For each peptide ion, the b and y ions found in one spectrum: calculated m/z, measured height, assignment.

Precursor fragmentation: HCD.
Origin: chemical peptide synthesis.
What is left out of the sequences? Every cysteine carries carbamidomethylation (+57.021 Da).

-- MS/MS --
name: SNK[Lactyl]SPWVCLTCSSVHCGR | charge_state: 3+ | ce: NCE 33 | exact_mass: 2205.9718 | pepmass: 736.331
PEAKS
175.1190=60 y1; 202.0822=30 b2; 232.1404=21 y2
245.1188=8 b4²⁺; 402.1983=100 b3; 489.2303=22 b4
529.2300=27 y4; 871.4308=25 b7; 908.4113=14 b15²⁺

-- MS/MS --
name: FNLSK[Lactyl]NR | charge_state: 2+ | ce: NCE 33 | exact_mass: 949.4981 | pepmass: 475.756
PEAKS
175.1190=20 y1; 262.1186=57 b2; 288.6586=1 y4²⁺
289.1619=11 y2; 345.2007=2 y5²⁺; 375.2027=3 b3
462.2347=1 b4; 489.2780=36 y3; 576.3100=100 y4
689.3940=93 y5; 803.4370=45 y6

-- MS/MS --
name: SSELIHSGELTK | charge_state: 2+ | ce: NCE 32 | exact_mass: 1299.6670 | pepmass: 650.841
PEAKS
147.1128=22 y1; 175.0713=14 b2; 248.1605=23 y2
304.1139=57 b3; 361.2445=9 y3; 386.2034=17 y7²⁺
417.1980=50 b4; 442.7455=10 y8²⁺; 470.7222=1 b9²⁺
490.2871=4 y4; 499.2875=13 y9²⁺; 527.2642=1 b10²⁺
530.2820=9 b5; 547.3086=16 y5; 563.8088=11 y10²⁺
577.7880=2 b11²⁺; 607.3248=9 y11²⁺; 634.3406=48 y6
667.3409=14 b6; 754.3730=9 b7; 771.3995=100 y7
811.3945=2 b8; 884.4836=39 y8; 940.4371=19 b9
997.5677=14 y9; 1053.5211=13 b10; 1126.6102=7 y10
1154.5688=5 b11

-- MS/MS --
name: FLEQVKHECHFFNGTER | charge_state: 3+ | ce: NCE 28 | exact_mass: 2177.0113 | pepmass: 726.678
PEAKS
175.1190=12 y1; 261.1598=38 b2; 390.2024=10 b3
462.2307=4 y4; 504.2383=20 y8²⁺; 518.2609=12 b4
576.2736=19 y5; 584.2537=30 y9²⁺; 617.3293=10 b5
648.7750=15 y10²⁺; 654.8113=28 b10²⁺; 717.3044=62 y11²⁺
723.3420=57 y6; 728.3455=38 b11²⁺; 781.3519=54 y12²⁺
801.8798=10 b12²⁺; 830.8861=41 y13²⁺; 870.4105=44 y7
887.4119=3 b14²⁺; 894.9153=28 y14²⁺; 959.4366=100 y15²⁺
1007.4694=7 y8; 1011.5258=12 b8; 1015.9787=12 y16²⁺
1171.5564=3 b9

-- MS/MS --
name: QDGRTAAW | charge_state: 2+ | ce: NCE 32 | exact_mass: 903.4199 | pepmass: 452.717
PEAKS
205.0972=100 y1; 244.0928=2 b2; 276.1343=29 y2
315.1537=3 b6²⁺; 350.6723=41 b7²⁺; 558.2631=3 b5
629.3002=19 b6; 661.3416=53 y6; 700.3373=42 b7
776.3686=44 y7

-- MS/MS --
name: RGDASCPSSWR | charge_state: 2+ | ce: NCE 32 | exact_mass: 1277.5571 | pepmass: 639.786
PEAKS
175.1190=75 y1; 214.1299=5 b2; 324.1319=2 b6²⁺
329.1568=100 b3; 361.1983=9 y2; 372.6583=2 b7²⁺
400.1939=7 b4; 416.1743=2 b8²⁺; 440.1925=2 y7²⁺
448.2303=6 y3; 487.2259=11 b5; 535.2623=2 y4
632.3151=31 y5; 647.2566=55 b6; 744.3093=2 b7
792.3458=9 y6; 831.3414=18 b8; 879.3777=14 y7
918.3734=40 b9; 950.4149=72 y8; 1065.4418=9 y9
1104.4528=21 b10; 1122.4633=34 y10

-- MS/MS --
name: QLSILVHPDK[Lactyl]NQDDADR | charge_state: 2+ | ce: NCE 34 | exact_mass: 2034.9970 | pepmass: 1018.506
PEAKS
175.1190=21 y1; 242.1499=14 b2; 290.1459=2 y2
329.1819=11 b3; 361.1830=23 y3; 442.2660=8 b4
476.2100=16 y4; 555.3501=9 b5; 591.2369=3 y5
623.2708=5 y10²⁺; 654.4185=3 b6; 691.8002=14 y11²⁺
719.2955=3 y6; 741.3344=2 y12²⁺; 791.4774=5 b7
797.8764=4 y13²⁺; 833.3384=3 y7; 854.4185=2 y14²⁺
897.9344=4 y15²⁺; 1033.4545=27 y8; 1148.4814=9 y9
1245.5342=100 y10; 1382.5931=44 y11; 1481.6615=13 y12
1594.7456=10 y13; 1794.8617=2 y15

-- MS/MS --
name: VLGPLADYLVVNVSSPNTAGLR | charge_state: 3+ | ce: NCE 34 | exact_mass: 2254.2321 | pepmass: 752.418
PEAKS
175.1190=26 y1; 213.1598=10 b2; 270.1812=6 b3
288.2030=9 y2; 345.2245=5 y3; 364.7061=9 y7²⁺
517.3093=4 y5; 728.4050=43 y7; 815.4370=36 y8
829.4454=19 b8; 902.4690=100 y9; 942.5295=25 b9
1001.5374=20 y10; 1041.5979=23 b10; 1115.5803=31 y11
1214.6488=7 y12

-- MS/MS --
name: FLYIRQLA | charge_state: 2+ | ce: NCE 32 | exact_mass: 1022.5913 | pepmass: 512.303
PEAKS
261.1598=15 b2; 424.2231=2 b3; 487.2987=10 y4
600.3828=21 y5; 693.4083=2 b5; 763.4461=100 y6
821.4669=4 b6; 876.5302=16 y7

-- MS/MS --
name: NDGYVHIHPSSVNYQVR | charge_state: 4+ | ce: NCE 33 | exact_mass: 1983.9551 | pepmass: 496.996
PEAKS
175.1190=100 y1; 230.0771=13 b2; 274.1874=58 y2
287.0986=10 b3; 340.1797=5 y5²⁺; 402.2459=58 y3
450.1619=7 b4; 525.2723=9 y9²⁺; 560.7621=6 b10²⁺
565.3093=54 y4; 604.2782=5 b11²⁺; 604.2885=5 b16³⁺
679.3522=58 y5; 686.2892=6 b6; 710.8339=7 b13²⁺
799.3734=5 b7; 936.4323=18 b8; 952.4847=8 y8
1049.5375=14 y9; 1186.5963=5 y10

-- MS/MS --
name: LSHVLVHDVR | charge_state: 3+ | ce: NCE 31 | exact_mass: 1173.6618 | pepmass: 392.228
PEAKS
175.1190=14 y1; 201.1234=4 b2; 263.6403=33 y4²⁺
274.1874=100 y2; 313.1745=9 y5²⁺; 338.1823=8 b3
369.7165=7 y6²⁺; 389.2143=31 y3; 419.2507=11 y7²⁺
437.2507=18 b4; 487.7802=5 y8²⁺; 526.2732=28 y4
531.2961=3 y9²⁺; 550.3348=5 b5; 625.3416=25 y5
738.4257=44 y6; 837.4941=27 y7

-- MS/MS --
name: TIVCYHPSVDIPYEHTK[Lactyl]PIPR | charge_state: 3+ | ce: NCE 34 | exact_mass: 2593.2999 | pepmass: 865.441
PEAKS
175.1190=22 y1; 215.1390=51 b2; 272.1717=21 y2
314.2074=21 b3; 460.7693=17 y7²⁺; 482.3085=43 y4
655.3486=47 y10²⁺; 682.4246=24 y5; 711.8906=16 y11²⁺
773.3740=11 b13²⁺; 783.4723=44 y6; 910.9807=19 y15²⁺
920.5312=43 y7; 1049.5739=23 y8; 1212.6372=21 y9
1309.6899=100 y10; 1422.7739=12 y11; 1537.8009=5 y12
1820.9541=11 y15

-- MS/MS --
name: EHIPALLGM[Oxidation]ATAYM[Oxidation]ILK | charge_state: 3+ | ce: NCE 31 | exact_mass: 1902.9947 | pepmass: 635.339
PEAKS
147.1128=19 y1; 260.1969=14 y2; 267.1088=69 b2
331.1870=2 b6²⁺; 373.2809=10 y3; 380.1928=100 b3
387.7291=12 b7²⁺; 416.2398=25 b8²⁺; 428.2359=2 y7²⁺
489.7575=10 b9²⁺; 520.3163=12 y4; 525.2761=6 b10²⁺
537.2721=3 y9²⁺; 548.2827=36 b5; 661.3668=91 b6
683.3796=41 y5; 754.4167=51 y6; 762.9119=7 y14²⁺
774.4509=23 b7; 822.9099=8 b15²⁺; 831.4723=60 b8
855.4645=64 y7; 926.5016=54 y8; 978.5077=8 b9
1049.5448=6 b10; 1073.5370=7 y9; 1130.5585=15 y10